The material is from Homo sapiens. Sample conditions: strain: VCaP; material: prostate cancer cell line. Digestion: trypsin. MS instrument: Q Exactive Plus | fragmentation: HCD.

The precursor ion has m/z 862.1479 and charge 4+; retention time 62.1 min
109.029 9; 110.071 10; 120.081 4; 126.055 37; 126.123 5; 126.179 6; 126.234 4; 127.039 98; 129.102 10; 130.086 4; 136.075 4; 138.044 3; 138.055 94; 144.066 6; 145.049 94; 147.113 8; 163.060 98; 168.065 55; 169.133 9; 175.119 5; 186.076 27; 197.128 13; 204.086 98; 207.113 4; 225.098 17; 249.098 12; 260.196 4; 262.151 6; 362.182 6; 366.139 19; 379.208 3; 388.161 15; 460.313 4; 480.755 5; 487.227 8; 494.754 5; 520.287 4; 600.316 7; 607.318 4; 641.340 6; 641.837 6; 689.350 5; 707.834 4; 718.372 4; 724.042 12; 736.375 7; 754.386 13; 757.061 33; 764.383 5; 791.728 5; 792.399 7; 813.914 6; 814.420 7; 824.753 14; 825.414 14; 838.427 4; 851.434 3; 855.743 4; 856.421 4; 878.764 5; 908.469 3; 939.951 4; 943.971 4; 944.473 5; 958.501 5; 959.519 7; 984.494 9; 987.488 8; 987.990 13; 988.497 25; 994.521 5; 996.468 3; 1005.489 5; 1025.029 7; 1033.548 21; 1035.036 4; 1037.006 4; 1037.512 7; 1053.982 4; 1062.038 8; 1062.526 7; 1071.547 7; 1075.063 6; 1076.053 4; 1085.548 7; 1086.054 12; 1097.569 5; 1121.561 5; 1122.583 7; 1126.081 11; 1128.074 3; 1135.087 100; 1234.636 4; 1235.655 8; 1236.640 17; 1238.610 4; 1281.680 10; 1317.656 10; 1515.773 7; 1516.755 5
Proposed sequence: VPVSHSFPHPLYN[Glycan:HexNAc2Hex6]MSLLK with an M+1 precursor
Match probability: 90%
Mods: an N-glycan of composition HexNAc2Hex6 on N13
Calculated monoisotopic mass: 3443.5576 Da
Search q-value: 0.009
Protein: Kallikrein-2 (KLK2, P20151)
Protein positions: 90-107
Species: Homo sapiens
Precursor neutral mass: 3444.562 Da (M+1 peak)
Order not shown by the fragments: V1-P2, V3-H5, L11-M14, S15-L16
Fragment matches: 110.071 immonium H; 120.081 immonium F; 129.102 y1-H2O; 130.086 y1-NH3; 136.075 immonium Y; 138.055 HexNAc fragment oxonium; 144.066 HexNAc fragment oxonium; 147.113 y1; 168.065 HexNAc-2H2O oxonium; 169.133 a2; 186.076 HexNAc-H2O oxonium; 197.128 b2; 204.086 HexNAc oxonium; 225.098 int. SH; 260.196 y2; 366.139 HexHexNAc oxonium; 460.313 y4; 494.754 b9++; 520.287 b5; 607.318 b6; 736.375 b7-H2O; 754.386 b7; 757.061 Y1+++; 824.753 Y2+++; 851.434 b8; 878.764 Y3+++; 988.497 b9; 1033.548 Y0++; 1085.548 b10; 1135.087 Y1++; 1317.656 Y3++